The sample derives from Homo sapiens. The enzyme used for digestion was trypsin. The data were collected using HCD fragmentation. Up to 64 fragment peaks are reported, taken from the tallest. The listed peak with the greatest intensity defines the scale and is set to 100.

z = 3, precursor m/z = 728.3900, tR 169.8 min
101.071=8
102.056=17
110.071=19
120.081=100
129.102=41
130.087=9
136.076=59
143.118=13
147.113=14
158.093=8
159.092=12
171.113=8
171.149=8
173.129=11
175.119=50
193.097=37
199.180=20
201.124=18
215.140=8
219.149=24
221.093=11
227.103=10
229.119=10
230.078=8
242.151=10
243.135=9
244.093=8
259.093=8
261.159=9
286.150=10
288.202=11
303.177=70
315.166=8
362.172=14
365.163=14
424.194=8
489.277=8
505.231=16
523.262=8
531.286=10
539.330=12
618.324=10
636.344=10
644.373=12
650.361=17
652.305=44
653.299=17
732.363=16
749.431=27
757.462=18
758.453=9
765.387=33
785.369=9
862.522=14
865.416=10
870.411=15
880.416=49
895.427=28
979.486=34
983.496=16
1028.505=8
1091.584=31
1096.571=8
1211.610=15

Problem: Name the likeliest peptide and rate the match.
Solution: IIASHQVLN(deam)GGIVDIFSDQR [0.99]

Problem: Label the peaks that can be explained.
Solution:
175.119 y1
303.177 y2
652.305 y5
765.387 y6
880.416 y7
979.486 y8
650.361 b6
749.431 b7
862.522 b8
489.277 b9++
1091.584 b11
158.093 y1-NH3
286.150 y2-NH3
199.180 a2
143.118 internal GI-CO
171.113 internal GI
201.124 internal LN(deam)-CO
229.119 internal LN(deam)
230.078 internal N(deam)GG
244.093 internal DQ
261.159 internal IF
424.194 internal ASHQ
101.071 imm(Q)
110.071 imm(H)
120.081 imm(F)

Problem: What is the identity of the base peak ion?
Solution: It is imm(F) at m/z 120.081: the immonium ion of phenylalanine.